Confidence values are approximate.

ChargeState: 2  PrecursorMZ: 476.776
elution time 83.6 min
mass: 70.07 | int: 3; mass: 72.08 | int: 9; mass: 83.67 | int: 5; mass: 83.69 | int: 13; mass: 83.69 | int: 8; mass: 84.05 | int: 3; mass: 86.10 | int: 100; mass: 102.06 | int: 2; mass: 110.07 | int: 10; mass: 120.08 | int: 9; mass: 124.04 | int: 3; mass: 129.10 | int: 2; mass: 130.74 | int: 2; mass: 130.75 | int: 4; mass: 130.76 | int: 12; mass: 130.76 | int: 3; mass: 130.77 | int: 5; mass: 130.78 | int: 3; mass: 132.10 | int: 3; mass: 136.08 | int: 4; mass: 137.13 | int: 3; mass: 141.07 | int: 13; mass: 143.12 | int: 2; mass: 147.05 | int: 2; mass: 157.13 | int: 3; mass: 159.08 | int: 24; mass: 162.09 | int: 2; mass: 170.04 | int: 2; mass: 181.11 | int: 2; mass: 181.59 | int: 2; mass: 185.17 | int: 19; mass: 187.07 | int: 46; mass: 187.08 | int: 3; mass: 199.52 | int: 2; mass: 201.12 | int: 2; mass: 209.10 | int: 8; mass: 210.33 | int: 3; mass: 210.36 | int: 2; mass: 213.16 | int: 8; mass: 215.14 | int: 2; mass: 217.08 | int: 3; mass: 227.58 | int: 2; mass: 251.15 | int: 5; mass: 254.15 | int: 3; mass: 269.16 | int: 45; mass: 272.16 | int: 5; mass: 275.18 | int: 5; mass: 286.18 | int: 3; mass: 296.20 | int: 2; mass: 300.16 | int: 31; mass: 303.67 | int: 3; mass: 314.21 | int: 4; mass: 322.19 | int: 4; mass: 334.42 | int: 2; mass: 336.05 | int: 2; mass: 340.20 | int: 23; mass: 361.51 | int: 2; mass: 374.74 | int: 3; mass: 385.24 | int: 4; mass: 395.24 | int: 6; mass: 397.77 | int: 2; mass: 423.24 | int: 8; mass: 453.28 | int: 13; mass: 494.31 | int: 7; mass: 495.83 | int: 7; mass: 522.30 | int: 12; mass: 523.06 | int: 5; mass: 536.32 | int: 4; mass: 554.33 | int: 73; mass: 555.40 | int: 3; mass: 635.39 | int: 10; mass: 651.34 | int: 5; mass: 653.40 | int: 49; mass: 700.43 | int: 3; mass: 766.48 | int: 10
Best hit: GEIVTIAHL, 99%
Bonds covered: 7 of 8; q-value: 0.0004; Organism: Homo sapiens; Measured neutral mass: 951.537 Da; Stretches of unproven order: G1-E2
Explained peaks: 132.10 -> y1; 269.16 -> y2; 340.20 -> y3; 453.28 -> y4; 554.33 -> y5; 653.40 -> y6; 766.48 -> y7; 187.07 -> b2; 300.16 -> b3; 251.15 -> y2-18; 322.19 -> y3-18; 536.32 -> y5-18; 635.39 -> y6-18; 374.74 -> y7-18^2; 159.08 -> a2; 272.16 -> a3; 181.11 -> int AH-28; 185.17 -> int IV-28; 201.12 -> int VT; 209.10 -> int AH; 213.16 -> int IV; 215.14 -> int TI; 286.18 -> int TIA; 296.20 -> int IVT-18; 314.21 -> int IVT; 385.24 -> int VTIA; 423.24 -> int TIAH; 72.08 -> immonium V; 84.05 -> immonium E-18; 86.10 -> immonium L/I; 102.06 -> immonium E; 110.07 -> immonium H

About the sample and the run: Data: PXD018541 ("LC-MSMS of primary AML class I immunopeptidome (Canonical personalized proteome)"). The sample was sourced from Homo sapiens. These are peptides measured without any protease digest. Spectra from Q Exactive HF.